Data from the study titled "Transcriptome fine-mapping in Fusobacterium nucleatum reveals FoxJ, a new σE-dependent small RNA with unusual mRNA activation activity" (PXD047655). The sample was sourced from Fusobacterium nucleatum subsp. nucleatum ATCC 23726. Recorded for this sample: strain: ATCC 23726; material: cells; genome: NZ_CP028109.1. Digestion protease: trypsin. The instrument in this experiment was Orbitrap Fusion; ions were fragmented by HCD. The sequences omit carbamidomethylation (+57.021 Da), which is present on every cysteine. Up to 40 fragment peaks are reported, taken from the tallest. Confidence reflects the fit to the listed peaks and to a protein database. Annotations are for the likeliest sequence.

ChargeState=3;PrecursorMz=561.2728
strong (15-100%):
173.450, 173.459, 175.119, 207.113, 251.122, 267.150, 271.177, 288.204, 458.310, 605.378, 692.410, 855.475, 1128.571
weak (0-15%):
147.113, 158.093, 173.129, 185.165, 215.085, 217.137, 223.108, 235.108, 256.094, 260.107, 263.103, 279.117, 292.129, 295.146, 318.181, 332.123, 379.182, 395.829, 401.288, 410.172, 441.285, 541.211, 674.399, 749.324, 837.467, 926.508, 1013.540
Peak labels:
- 175.119: y1
- 288.204: y2
- 401.288: y3
- 458.310: y4
- 605.378: y5
- 692.410: y6
- 855.475: y7
- 926.508: y8
- 1013.540: y9
- 1128.571: y10
- 260.107: b3
- 158.093: y1-NH3
- 271.177: y2-NH3
- 441.285: y4-NH3
- 674.399: y6-H2O
- 837.467: y7-H2O
- 207.113: internal-AY-CO
- 235.108: internal-AY
- 251.122: internal-MF-CO
- 263.103: internal-FD
- 267.150: internal-FF-CO
- 279.117: internal-MF
- 292.129: internal-SFG
- 295.146: internal-FF
- 318.181: internal-FGI
- 410.172: internal-FFD
- 541.211: internal-MFFD
Proposed sequence: GAMFFDSAYSFGIIR, probability 99%
PTMs: none | Monoisotopic mass: 1680.7970 Da | Precursor mass error: -0.3 ppm | Matched intensity: 78% | Backbone bonds with an ion: 11 of 14 | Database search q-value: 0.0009 | Protein's organism: Fusobacterium nucleatum | Precursor neutral mass: 1680.797 Da | Order not fixed by the main ion series: G1-M3